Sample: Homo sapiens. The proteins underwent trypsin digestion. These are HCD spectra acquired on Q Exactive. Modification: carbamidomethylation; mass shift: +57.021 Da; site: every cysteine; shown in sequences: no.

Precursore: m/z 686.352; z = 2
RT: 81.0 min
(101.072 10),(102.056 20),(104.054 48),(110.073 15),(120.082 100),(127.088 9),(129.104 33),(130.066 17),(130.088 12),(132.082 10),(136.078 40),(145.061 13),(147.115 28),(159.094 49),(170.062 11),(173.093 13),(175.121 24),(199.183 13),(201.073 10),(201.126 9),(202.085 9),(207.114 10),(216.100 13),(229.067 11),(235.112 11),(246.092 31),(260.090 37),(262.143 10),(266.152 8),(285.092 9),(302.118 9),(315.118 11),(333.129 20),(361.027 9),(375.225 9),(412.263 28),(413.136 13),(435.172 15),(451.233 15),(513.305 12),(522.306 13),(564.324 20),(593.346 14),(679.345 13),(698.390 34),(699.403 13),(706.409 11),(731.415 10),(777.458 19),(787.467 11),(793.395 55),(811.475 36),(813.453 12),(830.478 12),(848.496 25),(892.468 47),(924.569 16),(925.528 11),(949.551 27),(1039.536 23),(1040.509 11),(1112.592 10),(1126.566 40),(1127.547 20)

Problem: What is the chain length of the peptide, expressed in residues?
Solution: A total of 13 residues.

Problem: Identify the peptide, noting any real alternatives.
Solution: SGDYTAAIAFLDK [confident]

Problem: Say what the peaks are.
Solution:
ion	m/z
F immonium	120.082
Y immonium	136.078
b3	260.090
y1-H2O	129.104
y1	147.115
y9	949.551
y8	848.496
y7	777.458
y5	593.346
y4	522.306
b2	145.061
y1-NH3	130.088
y8-H2O	830.478
y6	706.409
y2	262.143
y10	1112.592
y3	375.225

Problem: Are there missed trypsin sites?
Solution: Zero.

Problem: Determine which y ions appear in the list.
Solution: y1, y2, y3, y4, y5, y6, y7, y8, y9 and y10.